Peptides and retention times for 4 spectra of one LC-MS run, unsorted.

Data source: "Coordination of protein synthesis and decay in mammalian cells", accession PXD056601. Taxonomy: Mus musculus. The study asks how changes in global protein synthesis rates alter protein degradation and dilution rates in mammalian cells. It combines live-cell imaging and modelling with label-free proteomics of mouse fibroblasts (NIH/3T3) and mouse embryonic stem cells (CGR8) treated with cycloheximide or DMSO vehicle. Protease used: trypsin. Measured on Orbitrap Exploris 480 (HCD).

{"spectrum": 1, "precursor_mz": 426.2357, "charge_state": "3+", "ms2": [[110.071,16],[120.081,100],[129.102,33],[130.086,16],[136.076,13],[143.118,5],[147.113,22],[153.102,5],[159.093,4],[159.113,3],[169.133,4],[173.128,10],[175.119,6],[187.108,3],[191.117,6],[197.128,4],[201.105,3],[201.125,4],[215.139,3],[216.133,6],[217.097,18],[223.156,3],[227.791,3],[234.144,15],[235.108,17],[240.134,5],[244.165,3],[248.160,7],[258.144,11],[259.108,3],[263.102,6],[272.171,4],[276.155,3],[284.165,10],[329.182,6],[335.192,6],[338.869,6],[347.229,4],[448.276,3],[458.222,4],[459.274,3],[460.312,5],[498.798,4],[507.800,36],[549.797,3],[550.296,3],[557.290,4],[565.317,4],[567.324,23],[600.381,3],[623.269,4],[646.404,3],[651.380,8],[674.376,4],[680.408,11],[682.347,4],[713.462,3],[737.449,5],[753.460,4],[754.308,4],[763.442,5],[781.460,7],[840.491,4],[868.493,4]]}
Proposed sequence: FDPVRVDITSK (confident, 99%)
Fragment annotation: Imm-F (120.081), y1-H2O (129.102), y1-NH3 (130.086), y1 (147.113), y3-H2O 2+ (159.093), internal PV-CO (169.133), internal PV (197.128), internal IT (215.139), y2-H2O (216.133), y2 (234.144), a2 (235.108), b2 (263.102), y3 (335.192), y9 3+ (338.869), y4 (448.276), y8 2+ (459.274), y9-H2O 2+ (498.798), y9 2+ (507.800), y10 2+ (565.317), internal PVRVD (567.324), internal PVRVDI (680.408)
Elution time: 76.9 minutes

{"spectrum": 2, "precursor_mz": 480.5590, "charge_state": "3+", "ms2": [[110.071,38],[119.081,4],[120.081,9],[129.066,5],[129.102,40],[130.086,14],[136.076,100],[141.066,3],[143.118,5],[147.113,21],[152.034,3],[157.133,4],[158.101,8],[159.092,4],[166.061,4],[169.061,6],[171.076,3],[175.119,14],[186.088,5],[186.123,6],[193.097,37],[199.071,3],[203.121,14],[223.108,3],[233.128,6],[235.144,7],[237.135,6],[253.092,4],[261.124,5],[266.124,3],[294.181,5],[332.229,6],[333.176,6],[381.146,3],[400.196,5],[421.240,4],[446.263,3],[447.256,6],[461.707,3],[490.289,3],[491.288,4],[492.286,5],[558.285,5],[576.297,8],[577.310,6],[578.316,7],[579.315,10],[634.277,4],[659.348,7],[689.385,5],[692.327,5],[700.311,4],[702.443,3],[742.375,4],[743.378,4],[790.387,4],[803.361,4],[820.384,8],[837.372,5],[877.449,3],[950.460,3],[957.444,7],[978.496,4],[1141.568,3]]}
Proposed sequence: GYYVHQDMLGEK (confident, 99%)
Fragment annotation: Imm-H (110.071), y1-H2O (129.102), y1-NH3 (130.086), Imm-Y (136.076), y1 (147.113), a2 (193.097), internal VH (237.135), internal HQ (266.124), y3 (333.176), internal YVH (400.196), y4 (446.263), y6 (692.327), y7-NH3 (803.361), y7 (820.384), y8 (957.444)
Probably co-isolated: GQTC(cam)VVHYTGMLEDGKK (4+), giving b2 (186.088), y3 (332.229), y4 (447.256), y5 (576.297), y6 (689.385), y8 (877.449), y9 (978.496)
Elution time: 66.8 minutes

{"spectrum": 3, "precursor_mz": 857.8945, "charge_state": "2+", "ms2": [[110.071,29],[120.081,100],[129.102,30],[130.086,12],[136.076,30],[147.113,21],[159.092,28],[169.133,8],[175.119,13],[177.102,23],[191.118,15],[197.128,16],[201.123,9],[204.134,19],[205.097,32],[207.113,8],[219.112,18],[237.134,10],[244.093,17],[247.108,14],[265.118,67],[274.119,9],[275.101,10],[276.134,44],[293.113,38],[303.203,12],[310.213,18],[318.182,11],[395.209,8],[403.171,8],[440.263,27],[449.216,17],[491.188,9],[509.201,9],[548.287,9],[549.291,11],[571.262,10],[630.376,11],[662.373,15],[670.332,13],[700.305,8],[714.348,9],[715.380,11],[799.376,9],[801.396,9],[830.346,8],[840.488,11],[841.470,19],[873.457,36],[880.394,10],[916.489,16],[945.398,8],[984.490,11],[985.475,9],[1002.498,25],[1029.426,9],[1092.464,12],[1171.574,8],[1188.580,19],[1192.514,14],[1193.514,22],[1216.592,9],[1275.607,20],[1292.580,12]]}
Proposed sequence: EYFSWEGTFQHVGK (confident, 99%)
Fragment annotation: Imm-H (110.071), Imm-F (120.081), y1-H2O (129.102), y1-NH3 (130.086), Imm-Y (136.076), y1 (147.113), Imm-W (159.092), y2 (204.134), internal HV (237.134), a2 (265.118), internal SW (274.119), b2-H2O (275.101), internal FQ (276.134), b2 (293.113), y3 (303.203), y4 (440.263), b4-H2O (509.201), y8 (873.457), y9-H2O (984.490), y9-NH3 (985.475), y9 (1002.498), y10 (1188.580), y11 (1275.607)
Elution time: 100.2 minutes

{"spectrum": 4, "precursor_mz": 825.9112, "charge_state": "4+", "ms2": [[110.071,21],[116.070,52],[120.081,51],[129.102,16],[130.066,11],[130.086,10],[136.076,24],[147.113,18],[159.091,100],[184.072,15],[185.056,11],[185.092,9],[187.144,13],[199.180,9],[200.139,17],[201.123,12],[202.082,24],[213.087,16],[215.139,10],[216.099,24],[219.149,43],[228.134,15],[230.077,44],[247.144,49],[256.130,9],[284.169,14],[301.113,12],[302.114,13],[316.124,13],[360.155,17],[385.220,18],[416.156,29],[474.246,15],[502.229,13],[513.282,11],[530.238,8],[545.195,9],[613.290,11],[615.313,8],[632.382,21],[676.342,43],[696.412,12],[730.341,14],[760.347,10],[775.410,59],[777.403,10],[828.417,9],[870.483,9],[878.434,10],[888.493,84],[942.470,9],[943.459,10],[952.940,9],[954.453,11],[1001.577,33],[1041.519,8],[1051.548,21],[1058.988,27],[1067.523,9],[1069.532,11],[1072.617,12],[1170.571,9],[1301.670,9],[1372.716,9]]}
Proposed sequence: NDWETTIENFHVVETLADNAIIVYQTHK (confident, 99%)
Fragment annotation: Imm-H (110.071), Imm-F (120.081), y1-H2O (129.102), y1-NH3 (130.086), Imm-Y (136.076), y1 (147.113), Imm-W (159.091), internal TI-CO (187.144), a2 (202.082), internal TI (215.139), b2 (230.077), y2 (284.169), internal ADN (301.113), internal DW (302.114), y3 (385.220), b3 (416.156), y4 (513.282), internal YQTH (530.238), b4 (545.195), y5 (676.342), y6 (775.410), y7-H2O (870.483), y7 (888.493), y8 (1001.577), y9 (1072.617), y11 (1301.670), y12 (1372.716)
Elution time: 132.7 minutes